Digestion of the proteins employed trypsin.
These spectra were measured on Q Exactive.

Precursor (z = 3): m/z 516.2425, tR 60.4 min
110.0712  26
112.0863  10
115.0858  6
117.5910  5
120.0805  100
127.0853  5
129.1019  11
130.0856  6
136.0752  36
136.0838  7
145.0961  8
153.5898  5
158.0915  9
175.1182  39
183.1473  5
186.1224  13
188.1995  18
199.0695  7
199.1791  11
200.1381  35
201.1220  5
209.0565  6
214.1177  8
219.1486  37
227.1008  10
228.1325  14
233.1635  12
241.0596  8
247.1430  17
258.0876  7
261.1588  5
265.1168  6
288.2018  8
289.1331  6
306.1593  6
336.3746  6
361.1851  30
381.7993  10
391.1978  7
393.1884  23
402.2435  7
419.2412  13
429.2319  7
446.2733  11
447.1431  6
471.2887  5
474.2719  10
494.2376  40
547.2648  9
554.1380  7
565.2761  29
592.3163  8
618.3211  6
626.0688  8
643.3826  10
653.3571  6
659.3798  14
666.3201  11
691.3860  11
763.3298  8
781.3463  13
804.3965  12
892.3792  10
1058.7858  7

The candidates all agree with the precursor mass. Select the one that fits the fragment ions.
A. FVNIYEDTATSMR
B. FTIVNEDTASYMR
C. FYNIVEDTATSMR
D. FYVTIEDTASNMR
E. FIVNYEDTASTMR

A, i.e. FVNIYEDTATSMR. Per candidate, the matched b and y ions number 10 for A, 2 for B, 7 for C, 2 for D and 8 for E.

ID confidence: 99%
Matched peaks: 175.1182 y1 | 306.1593 y2 | 393.1884 y3 | 494.2376 y4 | 565.2761 y5 | 666.3201 y6 | 781.3463 y7 | 247.1430 b2 | 361.1851 b3 | 474.2719 b4 | 158.0915 y1-NH3 | 289.1331 y2-NH3 | 547.2648 y5-H2O | 763.3298 y7-H2O | 892.3792 y8-H2O | 219.1486 a2 | 446.2733 a4 | 186.1224 int(VN-CO) | 200.1381 int(NI-CO) | 214.1177 int(VN) | 228.1325 int(NI) | 391.1978 int(NIY) | 112.0863 Imm-R-NH3 | 120.0805 Imm-F | 136.0752 Imm-Y